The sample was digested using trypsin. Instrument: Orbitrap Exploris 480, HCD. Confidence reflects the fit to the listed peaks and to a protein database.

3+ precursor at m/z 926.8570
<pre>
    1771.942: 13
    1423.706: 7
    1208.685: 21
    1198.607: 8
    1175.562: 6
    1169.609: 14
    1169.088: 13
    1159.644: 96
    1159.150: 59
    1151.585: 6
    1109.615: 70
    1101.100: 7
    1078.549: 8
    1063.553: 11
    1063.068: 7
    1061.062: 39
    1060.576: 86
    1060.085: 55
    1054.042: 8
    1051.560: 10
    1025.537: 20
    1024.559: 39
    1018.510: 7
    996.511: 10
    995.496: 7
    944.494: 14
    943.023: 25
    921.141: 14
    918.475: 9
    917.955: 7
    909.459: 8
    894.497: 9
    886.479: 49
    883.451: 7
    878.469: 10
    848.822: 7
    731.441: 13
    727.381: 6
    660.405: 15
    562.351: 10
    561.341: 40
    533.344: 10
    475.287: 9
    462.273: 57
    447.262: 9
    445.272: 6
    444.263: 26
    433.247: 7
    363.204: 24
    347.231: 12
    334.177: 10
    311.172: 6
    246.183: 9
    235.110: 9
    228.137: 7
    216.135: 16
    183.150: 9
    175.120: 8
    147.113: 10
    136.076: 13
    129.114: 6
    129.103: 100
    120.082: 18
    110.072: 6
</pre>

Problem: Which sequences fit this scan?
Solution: FSKVVVAYLPNNFPRFPEVVQTVK, probability 0.99

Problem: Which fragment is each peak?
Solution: 120.08 imm(F); 129.10 y1-H2O; 129.11 imm(R); 136.08 imm(Y); 147.11 y1; 216.14 SK internal; 228.14 VQ internal; 235.11 b2; 246.18 y2; 334.18 VAY internal; 347.23 y3; 363.20 b3; 433.25 VVAY internal; 444.26 b4-H2O; 447.26 VAYL internal; 462.27 b4; 475.29 y4; 533.34 a5; 561.34 b5; 660.41 b6; 731.44 b7; 848.82 y22³⁺; 886.48 y15²⁺; 894.50 b8; 943.02 y16²⁺; 1024.56 y17²⁺; 1051.56 y18-NH3²⁺; 1060.09 y18²⁺; 1101.10 y19-NH3²⁺; 1109.62 y19²⁺; 1159.15 y20²⁺; 1159.64 y20²⁺ M+1; 1208.69 y21²⁺; 1771.94 y15